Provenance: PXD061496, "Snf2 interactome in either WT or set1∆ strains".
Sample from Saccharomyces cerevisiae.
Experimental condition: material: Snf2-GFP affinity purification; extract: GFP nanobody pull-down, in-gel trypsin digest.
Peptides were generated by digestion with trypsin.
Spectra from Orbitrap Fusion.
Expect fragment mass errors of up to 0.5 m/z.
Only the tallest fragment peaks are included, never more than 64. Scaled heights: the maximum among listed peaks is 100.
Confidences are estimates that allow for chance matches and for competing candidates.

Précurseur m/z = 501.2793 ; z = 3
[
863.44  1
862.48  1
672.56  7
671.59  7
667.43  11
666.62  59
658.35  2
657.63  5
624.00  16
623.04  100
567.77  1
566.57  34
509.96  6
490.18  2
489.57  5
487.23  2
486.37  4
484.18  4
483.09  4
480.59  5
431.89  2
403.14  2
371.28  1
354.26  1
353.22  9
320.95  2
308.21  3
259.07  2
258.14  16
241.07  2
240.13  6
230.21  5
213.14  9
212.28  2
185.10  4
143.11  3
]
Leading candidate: (+57.02)-ISLLRPSFQNNR
Estimated probability: 80%
Other possibilities: something else [20%]
Ion assignments:
ion	m/z
a1	143.11
a2	230.21
b2-H2O	240.13
b2	258.14
b3-H2O	353.22
b3-H2O M+1	354.26
b3	371.28
y7^2	431.89
b8^2	486.37
y8^2	509.96
y9^2	566.57
y10^2	623.04
y11^2	666.62
y7	862.48